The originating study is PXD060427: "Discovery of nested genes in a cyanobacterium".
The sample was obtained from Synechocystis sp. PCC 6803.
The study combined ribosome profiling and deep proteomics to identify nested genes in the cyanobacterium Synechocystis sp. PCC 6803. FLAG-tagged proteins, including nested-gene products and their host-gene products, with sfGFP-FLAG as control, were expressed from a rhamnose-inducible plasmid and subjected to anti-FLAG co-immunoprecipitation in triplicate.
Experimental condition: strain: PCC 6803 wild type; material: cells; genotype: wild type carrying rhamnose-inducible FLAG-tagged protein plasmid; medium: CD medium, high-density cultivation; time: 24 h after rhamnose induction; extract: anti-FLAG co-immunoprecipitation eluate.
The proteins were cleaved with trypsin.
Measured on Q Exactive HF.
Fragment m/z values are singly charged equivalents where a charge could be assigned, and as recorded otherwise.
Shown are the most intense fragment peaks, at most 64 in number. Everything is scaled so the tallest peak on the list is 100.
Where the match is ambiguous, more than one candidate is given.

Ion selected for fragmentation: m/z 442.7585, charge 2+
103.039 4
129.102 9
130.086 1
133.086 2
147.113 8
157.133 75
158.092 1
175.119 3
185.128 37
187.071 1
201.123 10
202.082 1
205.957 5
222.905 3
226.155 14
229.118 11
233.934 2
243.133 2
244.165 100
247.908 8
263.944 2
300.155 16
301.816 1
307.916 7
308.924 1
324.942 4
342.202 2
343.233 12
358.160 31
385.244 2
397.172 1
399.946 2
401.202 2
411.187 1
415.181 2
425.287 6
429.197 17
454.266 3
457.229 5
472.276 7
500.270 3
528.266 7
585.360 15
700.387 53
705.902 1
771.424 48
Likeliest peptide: LADIEVPK (99%)
Molecular formula: C40H69N9O13
Calculated mass: 883.5015 Da
Intensity explained: 87%
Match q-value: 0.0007
Species: Synechocystis sp.
Measured neutral mass: 883.502 Da
Residues whose order the peaks leave open: none
Identified fragments: 244.165 = y2+; 157.133 = a2+; 700.387 = y6+; 771.424 = y7+; 185.128 = b2+; 358.160 = int. DIE; 429.197 = int. ADIE; 300.155 = b3+; 585.360 = y5+; 226.155 = y2-H2O+; 343.233 = y3+; 229.118 = int. DI; 201.123 = int. DI-CO; 129.102 = y1-H2O+; 147.113 = y1+; 472.276 = y4+; 457.229 = int. DIEV; 454.266 = y4-H2O+; 342.202 = int. IEV; 243.133 = int. IE; 187.071 = int. AD; 130.086 = y1-NH3+